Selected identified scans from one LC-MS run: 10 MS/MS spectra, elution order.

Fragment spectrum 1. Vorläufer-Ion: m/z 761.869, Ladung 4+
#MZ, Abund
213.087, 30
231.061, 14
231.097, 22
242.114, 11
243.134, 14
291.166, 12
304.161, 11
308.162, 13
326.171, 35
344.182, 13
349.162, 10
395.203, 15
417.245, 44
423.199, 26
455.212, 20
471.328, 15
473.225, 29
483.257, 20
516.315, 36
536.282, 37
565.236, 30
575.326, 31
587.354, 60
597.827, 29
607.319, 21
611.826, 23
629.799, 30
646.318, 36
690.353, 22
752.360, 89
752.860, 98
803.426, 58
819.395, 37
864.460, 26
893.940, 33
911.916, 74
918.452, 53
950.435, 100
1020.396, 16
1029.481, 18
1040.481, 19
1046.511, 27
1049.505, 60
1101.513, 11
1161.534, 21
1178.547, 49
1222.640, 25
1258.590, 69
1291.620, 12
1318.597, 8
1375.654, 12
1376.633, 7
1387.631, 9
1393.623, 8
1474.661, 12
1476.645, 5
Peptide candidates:
- LGDHIAEKTSAVPNHSEPDQDTDAVLER (confidence 99%)
Modified residues: none | Matched intensity: 51% | Precursor neutral mass: 3043.447 Da
Peak assignments: 911.916 is y16^2+ | 1258.590 is y11 | 587.354 is y5 | 803.426 is y7 | 918.452 is y8 | 417.245 is y3 | 536.282 is b5 | 516.315 is y4 | 893.940 is b17^2+ | 629.799 is y11^2+ | 213.087 is int(PD) | 565.236 is int(PNHSE) | 1046.511 is y9 | 864.460 is b8 | 423.199 is b4 | 1222.640 is b12 | 611.826 is b12^2+ | 607.319 is b6 | 1161.534 is y10 | 483.257 is b9^2+ | 1040.481 is y19^2+ | 1029.481 is y9-NH3 | 395.203 is a4 | 243.134 is int(LE) | 1474.661 is y13 | 304.161 is y2 | 349.162 is int(PNH) | 1387.631 is y12

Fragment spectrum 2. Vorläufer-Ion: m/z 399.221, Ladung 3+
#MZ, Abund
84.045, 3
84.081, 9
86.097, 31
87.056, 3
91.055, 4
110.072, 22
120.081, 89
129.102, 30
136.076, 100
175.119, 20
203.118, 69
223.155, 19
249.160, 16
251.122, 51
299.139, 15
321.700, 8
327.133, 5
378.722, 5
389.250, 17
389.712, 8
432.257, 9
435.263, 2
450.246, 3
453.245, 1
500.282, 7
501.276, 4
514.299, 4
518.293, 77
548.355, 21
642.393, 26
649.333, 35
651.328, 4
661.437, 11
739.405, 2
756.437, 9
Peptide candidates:
- YYLNPLERK (confidence 99%)
Modified residues: none | Matched intensity: 35% | Precursor neutral mass: 1194.641 Da
Peak assignments: 136.076 is imm Y | 86.097 is imm L/I | 129.102 is y1-H2O | 642.393 is y5 | 299.139 is a2 | 84.081 is imm K-NH3 | 432.257 is y3 | 756.437 is y6 | 321.700 is y5^2+ | 327.133 is b2 | 378.722 is y6^2+ | 84.045 is imm E-H2O | 87.056 is imm N | 739.405 is y6-NH3 | 435.263 is y7^2+

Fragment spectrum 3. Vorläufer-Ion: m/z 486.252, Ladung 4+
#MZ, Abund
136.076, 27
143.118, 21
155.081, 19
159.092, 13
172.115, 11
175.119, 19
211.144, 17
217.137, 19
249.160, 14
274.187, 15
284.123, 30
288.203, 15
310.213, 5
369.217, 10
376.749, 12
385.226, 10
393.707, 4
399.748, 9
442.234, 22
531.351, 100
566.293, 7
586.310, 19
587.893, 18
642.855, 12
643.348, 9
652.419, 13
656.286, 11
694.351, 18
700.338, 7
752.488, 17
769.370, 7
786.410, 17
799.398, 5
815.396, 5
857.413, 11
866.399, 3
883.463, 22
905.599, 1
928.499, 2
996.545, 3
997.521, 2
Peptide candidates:
- MLGNEWSKLPPEEKQR (confidence 90%)
Modified residues: none | Matched intensity: 20% | Precursor neutral mass: 1940.979 Da
Peak assignments: 883.463 is y7 | 442.234 is y7^2+ | 217.137 is a2 | 175.119 is y1 | 786.410 is y6 | 159.092 is imm W | 393.707 is y6^2+ | 996.545 is y8

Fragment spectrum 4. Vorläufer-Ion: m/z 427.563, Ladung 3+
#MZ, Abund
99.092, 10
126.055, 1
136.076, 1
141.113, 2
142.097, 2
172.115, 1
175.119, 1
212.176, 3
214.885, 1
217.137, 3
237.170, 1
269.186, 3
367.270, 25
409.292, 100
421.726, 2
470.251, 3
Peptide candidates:
- MLPPPPMWRR (confidence 90%)
Modified residues: none | Matched intensity: 5% | Precursor neutral mass: 1279.667 Da
Peak assignments: 217.137 is a2 | 470.251 is y7^2+ | 421.726 is y6^2+ | 175.119 is y1

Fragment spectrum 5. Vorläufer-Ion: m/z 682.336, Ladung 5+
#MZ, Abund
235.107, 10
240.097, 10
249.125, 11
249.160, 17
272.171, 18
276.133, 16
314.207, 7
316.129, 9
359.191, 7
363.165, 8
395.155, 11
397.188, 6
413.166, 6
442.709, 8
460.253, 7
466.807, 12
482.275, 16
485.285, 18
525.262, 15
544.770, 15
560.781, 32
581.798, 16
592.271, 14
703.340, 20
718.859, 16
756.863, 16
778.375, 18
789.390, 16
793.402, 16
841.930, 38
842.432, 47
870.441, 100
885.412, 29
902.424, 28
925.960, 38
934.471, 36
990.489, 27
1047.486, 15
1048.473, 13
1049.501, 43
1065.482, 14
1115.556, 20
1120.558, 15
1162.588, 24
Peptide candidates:
- QEATLSGSQYISFQQGPSMALHSGLHHRPDK (confidence 90%)
Modified residues: none | Matched intensity: 53% | Precursor neutral mass: 3406.644 Da
Peak assignments: 870.441 is y16^2+ | 842.432 is y15^2+ isotope | 1049.501 is b29^3+ | 841.930 is y15^2+ | 925.960 is y17-NH3^2+ | 934.471 is y17^2+ | 902.424 is b9 | 1115.556 is y20^2+ | 793.402 is y14^2+ | 276.133 is int(FQ) | 525.262 is b5-H2O | 1047.486 is b10-H2O | 1065.482 is b10 | 240.097 is b2-H2O | 235.107 is int(SF) | 363.165 is int(SFQ) | 359.191 is y3 | 413.166 is b4-NH3

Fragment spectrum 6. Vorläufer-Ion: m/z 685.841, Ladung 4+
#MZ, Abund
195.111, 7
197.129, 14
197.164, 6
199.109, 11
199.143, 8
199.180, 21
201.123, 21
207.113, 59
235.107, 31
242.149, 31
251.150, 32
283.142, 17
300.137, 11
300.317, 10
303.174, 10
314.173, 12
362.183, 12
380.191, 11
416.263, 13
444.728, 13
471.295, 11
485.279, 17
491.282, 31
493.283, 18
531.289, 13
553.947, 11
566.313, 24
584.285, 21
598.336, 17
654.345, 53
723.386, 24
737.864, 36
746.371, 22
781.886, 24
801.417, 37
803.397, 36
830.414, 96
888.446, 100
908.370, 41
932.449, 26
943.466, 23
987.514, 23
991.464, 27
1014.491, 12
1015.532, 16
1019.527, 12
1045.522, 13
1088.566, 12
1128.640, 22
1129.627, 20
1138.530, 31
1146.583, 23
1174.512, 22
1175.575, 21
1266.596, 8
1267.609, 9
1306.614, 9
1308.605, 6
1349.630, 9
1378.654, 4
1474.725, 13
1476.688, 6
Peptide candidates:
- FSFANHSSLFKPAMSTVSFYSKEK (confidence 99%)
Modified residues: none | Matched intensity: 35% | Precursor neutral mass: 2739.335 Da
Peak assignments: 888.446 is y7 | 207.113 is a2 | 654.345 is y5 | 801.417 is y6 | 737.864 is y13^2+ | 1138.530 is b10 | 491.282 is y4 | 235.107 is b2 | 991.464 is b9 | 987.514 is y8 | 444.728 is y7^2+ | 1474.725 is y13 | 1088.566 is y9 | 300.137 is int(PAM)

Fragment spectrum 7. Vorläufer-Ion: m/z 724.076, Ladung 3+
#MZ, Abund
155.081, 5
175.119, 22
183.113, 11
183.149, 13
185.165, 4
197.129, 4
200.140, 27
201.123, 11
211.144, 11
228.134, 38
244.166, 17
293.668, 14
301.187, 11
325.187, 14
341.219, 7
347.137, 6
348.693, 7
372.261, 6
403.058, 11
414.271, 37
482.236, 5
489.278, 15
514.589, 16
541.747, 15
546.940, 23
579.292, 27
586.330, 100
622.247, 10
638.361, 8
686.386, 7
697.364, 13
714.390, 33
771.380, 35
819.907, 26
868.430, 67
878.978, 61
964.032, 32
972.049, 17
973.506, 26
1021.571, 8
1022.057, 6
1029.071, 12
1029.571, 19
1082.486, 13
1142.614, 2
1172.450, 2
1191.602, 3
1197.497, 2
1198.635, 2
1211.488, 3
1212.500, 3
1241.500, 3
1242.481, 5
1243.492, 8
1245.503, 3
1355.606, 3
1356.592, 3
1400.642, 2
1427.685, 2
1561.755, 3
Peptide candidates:
- LNLASRLPNYFVRPDLGPK (confidence 90%)
Modified residues: none | Matched intensity: 33% | Precursor neutral mass: 2169.206 Da
Peak assignments: 878.978 is b15^2+ | 228.134 is b2 | 414.271 is y4 | 964.032 is b17^2+ | 200.140 is a2 | 1029.571 is y18^2+ isotope | 972.049 is y17^2+ | 244.166 is y2 | 325.187 is int(LPN) | 1029.071 is y18^2+ | 301.187 is y3 | 638.361 is b6-NH3 | 341.219 is b3 | 686.386 is y18^3+

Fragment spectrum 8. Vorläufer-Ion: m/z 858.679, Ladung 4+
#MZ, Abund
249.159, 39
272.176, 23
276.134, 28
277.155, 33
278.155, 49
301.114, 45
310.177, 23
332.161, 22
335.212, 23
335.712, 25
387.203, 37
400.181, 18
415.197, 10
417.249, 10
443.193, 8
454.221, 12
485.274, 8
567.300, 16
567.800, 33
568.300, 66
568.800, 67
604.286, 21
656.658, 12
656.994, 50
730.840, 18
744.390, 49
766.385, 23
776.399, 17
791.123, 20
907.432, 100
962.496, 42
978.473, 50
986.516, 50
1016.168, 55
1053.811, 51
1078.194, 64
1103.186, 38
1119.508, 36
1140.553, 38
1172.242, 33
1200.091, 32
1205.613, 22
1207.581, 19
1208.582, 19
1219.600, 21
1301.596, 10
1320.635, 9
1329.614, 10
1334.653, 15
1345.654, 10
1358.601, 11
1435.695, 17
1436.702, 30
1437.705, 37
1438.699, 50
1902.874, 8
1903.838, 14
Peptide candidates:
- SIWLEDIHDLTDVFRTDKKPDPANWEYK (confidence 90%)
Modified residues: none | Matched intensity: 20% | Precursor neutral mass: 3430.687 Da
Peak assignments: 907.432 is y7 | 1438.699 is b12 | 962.496 is b16-H2O^2+ | 387.203 is b3 | 1119.508 is y9 | 310.177 is y2 | 1205.613 is b20^2+ | 1219.600 is y20^2+ | 454.221 is y7^2+

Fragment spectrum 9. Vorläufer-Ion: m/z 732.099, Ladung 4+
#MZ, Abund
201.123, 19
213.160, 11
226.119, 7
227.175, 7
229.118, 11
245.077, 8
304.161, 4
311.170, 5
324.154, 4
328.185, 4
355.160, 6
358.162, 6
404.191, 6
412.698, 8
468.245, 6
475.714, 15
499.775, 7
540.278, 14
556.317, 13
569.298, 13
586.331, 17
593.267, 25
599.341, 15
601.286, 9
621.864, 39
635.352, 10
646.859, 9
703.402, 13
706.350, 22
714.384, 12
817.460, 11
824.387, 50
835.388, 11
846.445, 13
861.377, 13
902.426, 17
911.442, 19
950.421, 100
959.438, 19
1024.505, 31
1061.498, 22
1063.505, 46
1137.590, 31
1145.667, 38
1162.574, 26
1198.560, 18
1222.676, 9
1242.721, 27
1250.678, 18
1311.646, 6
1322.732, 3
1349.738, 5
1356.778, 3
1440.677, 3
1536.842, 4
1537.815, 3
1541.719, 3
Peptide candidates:
- QRFMFNIADGGFTELHSLWQNEER (confidence 90%)
Modified residues: none | Matched intensity: 32% | Precursor neutral mass: 2924.367 Da
Peak assignments: 950.421 is y16-H2O^2+ | 824.387 is b6 | 1024.505 is b18-NH3^2+ | 1061.498 is y8 | 959.438 is y16^2+ | 1198.560 is y9 | 861.377 is y6 | 412.698 is b6^2+ | 1311.646 is y10 | 404.191 is b6-NH3^2+ | 304.161 is y2 | 1440.677 is y11 | 1541.719 is y12

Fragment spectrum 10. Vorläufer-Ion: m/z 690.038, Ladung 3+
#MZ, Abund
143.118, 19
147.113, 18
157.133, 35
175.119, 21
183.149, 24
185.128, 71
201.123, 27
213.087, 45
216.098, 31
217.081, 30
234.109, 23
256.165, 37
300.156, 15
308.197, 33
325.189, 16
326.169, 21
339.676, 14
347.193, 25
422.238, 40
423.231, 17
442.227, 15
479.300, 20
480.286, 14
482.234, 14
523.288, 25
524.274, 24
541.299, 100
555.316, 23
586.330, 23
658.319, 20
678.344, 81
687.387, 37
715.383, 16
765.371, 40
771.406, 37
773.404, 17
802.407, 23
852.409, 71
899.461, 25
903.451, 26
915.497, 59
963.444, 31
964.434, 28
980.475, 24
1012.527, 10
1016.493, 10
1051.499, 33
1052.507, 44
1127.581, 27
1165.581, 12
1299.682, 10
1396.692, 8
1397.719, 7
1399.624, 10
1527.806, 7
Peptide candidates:
- LDPHPELLPDLSSLPPINT (confidence 90%)
Modified residues: none | Matched intensity: 37% | Precursor neutral mass: 2067.092 Da
Peak assignments: 541.299 is y5 | 915.497 is b8 | 422.238 is int(PPIN) | 687.387 is int(PHPELL) | 308.197 is int(LPP) | 216.098 is y2-H2O | 217.081 is y2-NH3 | 201.123 is a2 | 1127.581 is b10 | 347.193 is y3 | 523.288 is y5-H2O | 524.274 is y5-NH3 | 802.407 is b7 | 234.109 is y2 | 326.169 is b3 | 325.189 is int(PIN) | 1012.527 is b9 | 1396.692 is b13-H2O | 1527.806 is b14
Looks chimeric with: IAAVEALCMLAQSSPSFAEK, 3+, precursor 689.35. Ions: 147.113 is y1 | 185.128 is b2 | 256.165 is b3 | 555.316 is b6 | 678.344 is y6 | 771.406 is b8 | 852.409 is y8 | 980.475 is y9 | 1051.499 is y10

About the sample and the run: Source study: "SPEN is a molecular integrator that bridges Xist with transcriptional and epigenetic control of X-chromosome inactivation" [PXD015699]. This one is from Mus musculus. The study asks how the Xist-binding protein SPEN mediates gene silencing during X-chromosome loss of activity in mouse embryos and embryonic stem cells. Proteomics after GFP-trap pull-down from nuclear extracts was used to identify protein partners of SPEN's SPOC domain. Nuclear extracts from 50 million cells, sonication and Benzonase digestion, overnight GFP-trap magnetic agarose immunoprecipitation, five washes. Recorded for this sample: material: nuclear extract; extract: GFP-trap immunoprecipitate. Digest: trypsin. The measurements used Q Exactive HF-X as the mass spectrometer and HCD for fragmentation.